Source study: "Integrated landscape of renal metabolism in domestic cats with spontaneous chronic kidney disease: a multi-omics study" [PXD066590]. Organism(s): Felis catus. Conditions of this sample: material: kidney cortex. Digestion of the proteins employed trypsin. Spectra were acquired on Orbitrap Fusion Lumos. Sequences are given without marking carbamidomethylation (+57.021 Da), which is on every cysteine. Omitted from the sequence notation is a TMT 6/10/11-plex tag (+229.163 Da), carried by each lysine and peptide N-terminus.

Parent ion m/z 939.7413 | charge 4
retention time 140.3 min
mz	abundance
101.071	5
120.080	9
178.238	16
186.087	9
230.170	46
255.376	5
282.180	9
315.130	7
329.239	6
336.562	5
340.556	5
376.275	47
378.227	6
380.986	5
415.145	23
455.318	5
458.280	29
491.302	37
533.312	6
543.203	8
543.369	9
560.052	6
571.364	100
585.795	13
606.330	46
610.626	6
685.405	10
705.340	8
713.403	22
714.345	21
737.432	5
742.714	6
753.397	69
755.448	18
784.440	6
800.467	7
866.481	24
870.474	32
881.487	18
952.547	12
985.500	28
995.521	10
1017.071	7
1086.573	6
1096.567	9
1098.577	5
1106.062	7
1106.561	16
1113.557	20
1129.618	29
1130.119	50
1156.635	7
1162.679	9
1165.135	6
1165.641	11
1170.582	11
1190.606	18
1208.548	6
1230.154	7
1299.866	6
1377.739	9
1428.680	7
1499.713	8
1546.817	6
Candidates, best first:
  VELPSDDQGQEAPEEKPAPLATEIFDDK - 99%
Modified residues: only the fixed ones
Calculated monoisotopic mass: 3754.9398 Da
Precursor mass error: -1.0 ppm
Share of listed intensity explained: 77%
Bond coverage: 19 of 27
Organism: Felis catus
Observed mass: 3754.936 Da
Order not fixed by the main ion series: P4-S5, Q10-E11, P13-K16, P17-A18, P19-A21
Peak labels: 101.071 immonium Q, 120.080 immonium F, 186.087 int(QG), 230.170 tag ion, 282.180 int(APL), 315.130 int(GQE), 329.239 b1, 376.275 y1, 415.145 int(PSDD), 455.318 int(KP), 458.280 b2, 491.302 y2, 543.203 int(PSDDQ), 543.369 a3, 571.364 b3, 606.330 y3, 713.403 int(PEEK), 737.432 b5-18, 753.397 y4, 755.448 b5, 866.481 y5, 870.474 b6, 881.487 int(PEEKPA), 985.500 b7, 995.521 y6, 1096.567 y7, 1106.062 b16^2, 1106.561 b16^2 M+1, 1113.557 b8, 1129.618 y16^2, 1130.119 y16^2 M+1, 1165.135 y17^2, 1165.641 y17^2 M+1, 1170.582 b9, 1377.739 y10